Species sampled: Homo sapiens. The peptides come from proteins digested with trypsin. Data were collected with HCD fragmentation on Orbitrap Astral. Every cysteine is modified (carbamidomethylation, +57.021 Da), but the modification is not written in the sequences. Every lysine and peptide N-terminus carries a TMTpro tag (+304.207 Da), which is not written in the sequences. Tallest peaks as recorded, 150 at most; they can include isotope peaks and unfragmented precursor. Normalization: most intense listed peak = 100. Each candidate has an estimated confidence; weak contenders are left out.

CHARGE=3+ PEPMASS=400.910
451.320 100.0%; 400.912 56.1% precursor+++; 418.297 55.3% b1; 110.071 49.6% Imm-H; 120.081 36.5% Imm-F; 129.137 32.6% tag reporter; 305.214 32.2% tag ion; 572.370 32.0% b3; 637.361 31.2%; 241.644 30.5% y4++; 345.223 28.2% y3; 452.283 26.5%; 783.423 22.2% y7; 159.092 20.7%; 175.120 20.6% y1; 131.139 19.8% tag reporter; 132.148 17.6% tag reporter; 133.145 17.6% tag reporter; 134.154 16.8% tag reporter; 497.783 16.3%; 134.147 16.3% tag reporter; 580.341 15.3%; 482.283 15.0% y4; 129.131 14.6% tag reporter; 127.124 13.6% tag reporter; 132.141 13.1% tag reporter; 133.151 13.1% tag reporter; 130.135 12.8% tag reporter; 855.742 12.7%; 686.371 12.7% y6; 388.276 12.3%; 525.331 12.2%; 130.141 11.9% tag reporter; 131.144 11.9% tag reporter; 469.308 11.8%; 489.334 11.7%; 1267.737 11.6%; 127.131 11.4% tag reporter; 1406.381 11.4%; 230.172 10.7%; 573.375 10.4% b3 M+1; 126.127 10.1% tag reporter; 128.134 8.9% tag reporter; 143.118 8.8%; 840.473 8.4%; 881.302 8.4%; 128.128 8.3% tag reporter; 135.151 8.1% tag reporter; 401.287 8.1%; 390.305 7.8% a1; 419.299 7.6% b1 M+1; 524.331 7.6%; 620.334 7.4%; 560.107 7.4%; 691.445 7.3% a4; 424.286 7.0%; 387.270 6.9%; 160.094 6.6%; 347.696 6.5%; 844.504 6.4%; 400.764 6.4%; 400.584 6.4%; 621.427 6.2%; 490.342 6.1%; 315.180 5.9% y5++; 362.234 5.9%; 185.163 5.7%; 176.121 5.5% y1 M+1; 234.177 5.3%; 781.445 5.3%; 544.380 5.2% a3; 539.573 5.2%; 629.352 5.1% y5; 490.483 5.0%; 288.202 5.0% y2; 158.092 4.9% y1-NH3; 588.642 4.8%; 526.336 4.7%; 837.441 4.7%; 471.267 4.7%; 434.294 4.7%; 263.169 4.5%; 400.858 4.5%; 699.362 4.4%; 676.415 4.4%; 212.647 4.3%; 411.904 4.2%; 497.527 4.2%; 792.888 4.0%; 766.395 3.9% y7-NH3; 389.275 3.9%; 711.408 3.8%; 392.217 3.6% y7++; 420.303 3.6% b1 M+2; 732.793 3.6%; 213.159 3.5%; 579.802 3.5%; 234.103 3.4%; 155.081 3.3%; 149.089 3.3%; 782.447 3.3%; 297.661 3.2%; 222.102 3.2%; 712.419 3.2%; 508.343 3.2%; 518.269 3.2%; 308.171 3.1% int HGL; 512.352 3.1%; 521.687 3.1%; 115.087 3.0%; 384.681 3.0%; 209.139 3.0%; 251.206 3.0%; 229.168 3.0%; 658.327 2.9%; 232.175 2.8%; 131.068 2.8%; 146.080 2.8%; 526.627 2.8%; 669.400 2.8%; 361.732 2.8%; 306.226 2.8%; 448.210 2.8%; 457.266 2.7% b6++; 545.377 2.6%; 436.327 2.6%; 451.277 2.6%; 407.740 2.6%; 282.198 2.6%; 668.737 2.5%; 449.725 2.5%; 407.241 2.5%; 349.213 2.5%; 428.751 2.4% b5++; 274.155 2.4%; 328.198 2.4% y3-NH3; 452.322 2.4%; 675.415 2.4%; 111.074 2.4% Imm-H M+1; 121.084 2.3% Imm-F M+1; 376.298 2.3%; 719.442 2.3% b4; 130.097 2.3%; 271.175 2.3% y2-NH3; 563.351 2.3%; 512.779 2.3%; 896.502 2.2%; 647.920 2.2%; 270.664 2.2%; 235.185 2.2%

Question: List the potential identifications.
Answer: {"LPGFHGLR": "99%"}

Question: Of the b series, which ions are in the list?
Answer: b1, b3, b4, b5 and b6.

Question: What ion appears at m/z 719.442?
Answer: That's b4 at m/z 719.442, in other words the first 4 residues (LPGF), charge 1+.

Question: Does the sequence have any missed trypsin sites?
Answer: No site was missed.